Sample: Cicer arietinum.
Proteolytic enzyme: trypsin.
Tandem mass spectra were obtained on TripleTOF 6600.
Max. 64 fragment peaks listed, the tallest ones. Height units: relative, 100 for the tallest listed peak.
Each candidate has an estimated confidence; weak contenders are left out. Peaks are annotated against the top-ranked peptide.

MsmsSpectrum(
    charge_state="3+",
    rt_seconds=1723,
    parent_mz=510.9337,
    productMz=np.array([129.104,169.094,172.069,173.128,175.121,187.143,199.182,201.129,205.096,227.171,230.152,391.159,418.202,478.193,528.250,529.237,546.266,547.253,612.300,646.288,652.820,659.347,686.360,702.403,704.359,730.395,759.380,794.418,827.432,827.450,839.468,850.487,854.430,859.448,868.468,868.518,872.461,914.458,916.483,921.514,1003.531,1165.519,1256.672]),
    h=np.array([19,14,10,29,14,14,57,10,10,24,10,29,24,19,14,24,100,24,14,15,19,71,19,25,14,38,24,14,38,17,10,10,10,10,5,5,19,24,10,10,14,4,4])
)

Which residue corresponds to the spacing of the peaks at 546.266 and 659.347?
That is a gap of 113.081, so it matches leucine or isoleucine (L/I) (residue mass 113.084).

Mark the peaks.
m/z 175.121: y1 +R
m/z 418.202: y3 +EN
m/z 546.266: y4 +Q
m/z 659.347: y5 +I
m/z 730.395: y6 +A
m/z 827.432: y7 +P
m/z 914.458: y8 +S
m/z 652.820: y12²⁺
m/z 227.171: b2 +LI
m/z 704.359: b7
m/z 872.461: b9 +PA
m/z 528.250: y4-H2O
m/z 529.237: y4-NH3
m/z 686.360: b7-H2O
m/z 854.430: b9-H2O
m/z 199.182: a2
m/z 205.096: internal FG
m/z 391.159: internal FGAD

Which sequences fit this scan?
1. LIFGADSPAIQENR (prob. 99%)

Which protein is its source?
Aspartate aminotransferase (LOC101506203, A0A1S2Y9Y3), residues 138 to 151.